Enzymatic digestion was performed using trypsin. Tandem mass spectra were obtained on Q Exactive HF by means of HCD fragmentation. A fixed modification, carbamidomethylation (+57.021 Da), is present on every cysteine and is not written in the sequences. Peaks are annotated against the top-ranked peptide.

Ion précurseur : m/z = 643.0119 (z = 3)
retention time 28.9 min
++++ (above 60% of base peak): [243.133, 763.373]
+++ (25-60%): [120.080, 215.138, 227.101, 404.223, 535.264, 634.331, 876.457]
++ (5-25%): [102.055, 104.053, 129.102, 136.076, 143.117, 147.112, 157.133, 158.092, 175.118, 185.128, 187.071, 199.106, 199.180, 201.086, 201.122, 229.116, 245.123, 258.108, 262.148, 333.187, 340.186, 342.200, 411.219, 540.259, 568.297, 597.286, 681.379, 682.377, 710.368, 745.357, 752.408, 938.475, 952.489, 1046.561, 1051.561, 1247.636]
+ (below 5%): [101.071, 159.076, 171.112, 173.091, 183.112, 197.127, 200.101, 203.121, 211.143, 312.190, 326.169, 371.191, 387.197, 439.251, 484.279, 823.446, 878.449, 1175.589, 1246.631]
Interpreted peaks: 175.118: y1 +R, 262.148: y2 +S, 333.187: y3 +A, 404.223: y4 +A, 535.264: y5 +M, 634.331: y6 +V, 763.373: y7 +E, 876.457: y8 +I, 1046.561: y10 +GL, 1175.589: y11 +E, 1246.631: y12 +A, 243.133: b2 +IE, 342.200: b3 +V, 439.251: b4 +P, 568.297: b5 +E, 681.379: b6 +I, 752.408: b7 +A, 938.475: b9 +EG, 1051.561: b10 +L, 158.092: y1-NH3, 245.123: y2-NH3, 387.197: y4-NH3, 745.357: y7-H2O, 215.138: a2, 143.117: GL-CO internal, 157.133: IA-CO internal, 159.076: AS internal, 171.112: GL internal, 173.091: AE-CO internal, 185.128: IA internal, 187.071: EG internal, 197.127: VP internal, 199.106: PE-CO internal, 201.086: AE internal, 201.122: EV-CO internal, 227.101: PE internal, 229.116: EV internal, 258.108: AEG internal, 326.169: EVP internal, 340.186: PEI internal, 371.191: IAEG internal, 411.219: PEIA internal, 597.286: PEIAEG internal, 102.055: imm(E), 104.053: imm(M), 1247.636: y12 M+1
First choice: IEVPEIAEGLIEVMAASR (99%)
PTMs: none
Precursor error: +0.3 ppm
Explained intensity: 84%
Cleavages seen: 16 of 17
Precursor neutral mass: 1926.014 Da
Stretches of unproven order: I1-E2